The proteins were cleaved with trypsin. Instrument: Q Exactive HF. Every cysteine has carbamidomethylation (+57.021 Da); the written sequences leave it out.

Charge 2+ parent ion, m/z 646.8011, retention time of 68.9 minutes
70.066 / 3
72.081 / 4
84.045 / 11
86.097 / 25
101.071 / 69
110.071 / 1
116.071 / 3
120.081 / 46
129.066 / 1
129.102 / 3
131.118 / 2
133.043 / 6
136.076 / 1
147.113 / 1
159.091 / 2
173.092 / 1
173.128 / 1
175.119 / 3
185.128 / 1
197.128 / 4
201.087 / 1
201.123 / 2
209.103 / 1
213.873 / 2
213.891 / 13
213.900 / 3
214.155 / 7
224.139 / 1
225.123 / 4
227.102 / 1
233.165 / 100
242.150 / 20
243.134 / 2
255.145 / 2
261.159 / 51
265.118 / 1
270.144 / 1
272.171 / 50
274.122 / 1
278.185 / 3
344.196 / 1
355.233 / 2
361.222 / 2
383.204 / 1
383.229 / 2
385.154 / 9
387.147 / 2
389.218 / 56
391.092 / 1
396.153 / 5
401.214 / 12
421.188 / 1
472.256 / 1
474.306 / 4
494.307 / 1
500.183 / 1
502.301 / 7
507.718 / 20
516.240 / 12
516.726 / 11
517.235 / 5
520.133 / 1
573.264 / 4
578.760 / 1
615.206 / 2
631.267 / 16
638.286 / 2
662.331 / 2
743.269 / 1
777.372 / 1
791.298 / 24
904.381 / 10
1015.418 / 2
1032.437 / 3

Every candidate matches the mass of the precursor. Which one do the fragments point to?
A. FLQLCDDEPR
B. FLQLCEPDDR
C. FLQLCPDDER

The peptide is FLQLCDDEPR (A). Ion matches (b and y): 15 for A, 12 for B and 12 for C.

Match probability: 0.99
Fragment assignments: 233.165: a2 | 101.071: imm(Q) | 389.218: b3 | 261.159: b2 | 272.171: y2 | 120.081: imm(F) | 86.097: imm(L/I) | 791.298: y6 | 242.150: LQ internal | 507.718: y8-H2O²⁺ | 631.267: y5 | 401.214: y3 | 516.240: y4 | 516.726: y8²⁺ | 84.045: imm(E-H2O) | 904.381: y7 | 214.155: LQ-CO internal | 502.301: b4 | 133.043: imm(C(cam)) | 396.153: y6²⁺ | 573.264: y9²⁺ | 474.306: a4 | 175.119: y1 | 1032.437: y8 | 70.066: imm(P) | 361.222: a3 | 355.233: LQL internal | 255.145: y2-NH3 | 1015.418: y8-NH3 | 662.331: b5 | 638.286: precursor-NH3²⁺ | 387.147: y6-H2O²⁺ | 274.122: LC internal | 383.204: y3-H2O | 227.102: EP internal | 520.133: CDDE internal | 391.092: CDD internal